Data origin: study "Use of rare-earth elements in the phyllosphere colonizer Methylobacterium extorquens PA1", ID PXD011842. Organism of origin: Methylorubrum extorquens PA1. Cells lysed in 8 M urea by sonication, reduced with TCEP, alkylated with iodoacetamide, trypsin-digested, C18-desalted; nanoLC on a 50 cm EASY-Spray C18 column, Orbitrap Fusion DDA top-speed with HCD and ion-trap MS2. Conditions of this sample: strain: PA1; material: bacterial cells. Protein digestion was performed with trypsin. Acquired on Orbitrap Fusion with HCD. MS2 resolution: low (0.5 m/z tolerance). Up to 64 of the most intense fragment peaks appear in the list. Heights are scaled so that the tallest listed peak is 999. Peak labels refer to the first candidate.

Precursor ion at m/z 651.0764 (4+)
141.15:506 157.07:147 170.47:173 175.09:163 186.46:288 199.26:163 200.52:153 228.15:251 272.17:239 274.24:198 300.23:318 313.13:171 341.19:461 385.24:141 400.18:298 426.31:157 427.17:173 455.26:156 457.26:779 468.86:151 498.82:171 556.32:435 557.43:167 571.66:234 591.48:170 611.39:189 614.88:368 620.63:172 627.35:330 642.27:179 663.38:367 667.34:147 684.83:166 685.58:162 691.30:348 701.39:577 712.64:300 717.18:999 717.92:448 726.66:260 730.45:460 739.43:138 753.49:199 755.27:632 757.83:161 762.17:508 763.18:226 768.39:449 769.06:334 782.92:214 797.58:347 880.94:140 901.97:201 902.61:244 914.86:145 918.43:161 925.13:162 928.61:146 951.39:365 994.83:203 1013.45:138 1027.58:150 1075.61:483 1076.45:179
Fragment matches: [(175.09, "y1"), (274.24, "y2"), (400.18, "y7++"), (468.86, "y8++"), (498.82, "y13+++"), (951.39, "y17++"), (994.83, "y18++"), (663.38, "y18+++"), (730.45, "y20+++"), (768.39, "y21+++"), (300.23, "b2"), (701.39, "b6"), (157.07, "y1-H2O"), (385.24, "y3-H2O"), (667.34, "y6-NH3"), (918.43, "y8-H2O"), (272.17, "a2")]
Candidates, best first: {"IWNSLSVNGHSDQVQHDLPAEVR": "99%"}
Chemical formula: C112H173N35O37
Precursor mass error: +1.3 ppm
Matched intensity: 26%
Species: Methylorubrum extorquens
Stretches of unproven order: I1-W2, S4-L5, V7-H10, S11-Q15, D17-E21